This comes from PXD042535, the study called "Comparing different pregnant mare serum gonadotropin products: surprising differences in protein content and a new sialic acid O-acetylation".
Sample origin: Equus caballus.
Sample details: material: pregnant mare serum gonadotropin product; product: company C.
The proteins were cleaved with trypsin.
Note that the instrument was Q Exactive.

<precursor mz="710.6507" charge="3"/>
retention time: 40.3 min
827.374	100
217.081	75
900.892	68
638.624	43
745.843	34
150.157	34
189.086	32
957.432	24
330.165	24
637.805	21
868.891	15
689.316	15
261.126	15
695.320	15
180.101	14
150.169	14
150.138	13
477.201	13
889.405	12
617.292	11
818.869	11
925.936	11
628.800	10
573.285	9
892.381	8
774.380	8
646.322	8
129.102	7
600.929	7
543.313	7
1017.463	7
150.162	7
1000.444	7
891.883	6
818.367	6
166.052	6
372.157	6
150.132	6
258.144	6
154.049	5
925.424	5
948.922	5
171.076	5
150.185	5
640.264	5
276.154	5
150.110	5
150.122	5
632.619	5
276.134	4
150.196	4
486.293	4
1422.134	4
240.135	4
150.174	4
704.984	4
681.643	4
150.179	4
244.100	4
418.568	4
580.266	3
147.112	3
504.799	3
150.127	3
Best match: SEIM[Oxidation]YTDEKQDQCGPLEK
Confidence in the match: very high
Molecular formula: C88H140N22O35S2; Calculated monoisotopic mass: 2128.9293 Da; Observed mass: 2128.930 Da; Order not fixed by the main ion series: P15-L16
What each peak is:
827.374	100 <y14++>
217.081	75 <b2+>
900.892	68 <y15++>
638.624	43 <y16+++>
745.843	34 <y13++>
150.157	34 <?>
189.086	32 <a2+>
957.432	24 <y16++>
330.165	24 <b3+>
637.805	21 <y11++>
868.891	15 <y15-CH4SO++>
689.316	15 <parent-CH4SO+++>
261.126	15 <int. IM[Oxidation]>
695.320	15 <y12++>
180.101	14 <?>
150.169	14 <?>
150.138	13 <?>
477.201	13 <b4+>
889.405	12 <y8+>
617.292	11 <?>
818.869	11 <y14-H2O++ isotope>
925.936	11 <?>
628.800	10 <y11-H2O++>
573.285	9 <y10++>
892.381	8 <y15-NH3++>
774.380	8 <y7+>
646.322	8 <y6+>
129.102	7 <y1-H2O+>
600.929	7 <y15+++>
543.313	7 <y5+>
1017.463	7 <y9+>
150.162	7 <?>
1000.444	7 <y9-NH3+>
891.883	6 <y15-H2O++>
818.367	6 <y14-H2O++>
166.052	6 <?>
372.157	6 <?>
150.132	6 <?>
258.144	6 <y2-H2O+>
154.049	5 <?>
925.424	5 <?>
948.922	5 <y16-NH3++>
171.076	5 <?>
150.185	5 <?>
640.264	5 <b5+>
276.154	5 <y2+>
150.110	5 <?>
150.122	5 <?>
632.619	5 <?>
276.134	4 <?>
150.196	4 <?>
486.293	4 <y4+>
1422.134	4 <?>
240.135	4 <?>
150.174	4 <?>
704.984	4 <?>
681.643	4 <y17+++>
150.179	4 <?>
244.100	4 <?>
418.568	4 <?>
580.266	3 <?>
147.112	3 <y1+>
504.799	3 <?>
150.127	3 <?>